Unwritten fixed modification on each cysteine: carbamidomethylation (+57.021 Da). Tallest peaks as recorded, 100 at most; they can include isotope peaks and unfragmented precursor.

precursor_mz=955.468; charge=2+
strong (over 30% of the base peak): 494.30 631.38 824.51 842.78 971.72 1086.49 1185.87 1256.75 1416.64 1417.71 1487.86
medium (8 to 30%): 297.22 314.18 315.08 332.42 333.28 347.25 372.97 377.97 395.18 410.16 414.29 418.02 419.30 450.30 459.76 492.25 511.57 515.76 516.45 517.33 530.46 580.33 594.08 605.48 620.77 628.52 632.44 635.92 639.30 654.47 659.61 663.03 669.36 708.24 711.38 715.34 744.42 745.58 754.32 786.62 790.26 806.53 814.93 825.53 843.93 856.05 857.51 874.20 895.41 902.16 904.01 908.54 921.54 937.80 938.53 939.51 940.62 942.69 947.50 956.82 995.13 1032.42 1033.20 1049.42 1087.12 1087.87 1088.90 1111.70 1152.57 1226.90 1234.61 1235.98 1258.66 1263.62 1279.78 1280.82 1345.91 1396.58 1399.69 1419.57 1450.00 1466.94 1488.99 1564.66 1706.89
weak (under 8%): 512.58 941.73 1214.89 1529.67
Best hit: YGMAACAVDNLIDALQGK (99%)
PTMs: only the fixed ones
Formula: C81H132N22O27S2
Matched intensity: 43%
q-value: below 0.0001
Protein: Glyoxylate/hydroxypyruvate reductase B (tkrA, P58220)
Location: 295-312
Precursor neutral mass: 1908.921 Da
Residues whose order the peaks leave open: G2-A4, A14-L15, G17-K18
Peak identities: 332.42 is y3+, 516.45 is y5+, 631.38 is y6+, 744.42 is y7+, 857.51 is y8+, 971.72 is y9+, 1086.49 is y10+, 1185.87 is y11+, 1256.75 is y12+, 1416.64 is y13+, 1487.86 is y14+, 874.20 is y17++, 494.30 is b5+, 654.47 is b6+, 824.51 is b8+, 1279.78 is b12+, 1706.89 is b16+, 314.18 is y3-H2O+, 806.53 is b8-H2O+, 921.54 is b9-H2O+, 395.18 is a4+, 632.44 is y6+ iso1, 745.58 is y7+ iso1, 825.53 is b8+ iso1, 1488.99 is y14+ iso1

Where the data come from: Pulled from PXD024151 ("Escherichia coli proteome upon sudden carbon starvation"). Derived from Escherichia coli. The study compares the proteome of Escherichia coli in exponential growth in LB with cells that were suddenly shifted to carbon-free M9 salts for 4 hours. Each condition has two biological replicates, analysed label-free. The proteins were cleaved with trypsin. Fragment spectra were generated by CID and measured on LTQ Orbitrap Elite. Low-resolution MS/MS; allow 0.5 m/z on fragment masses.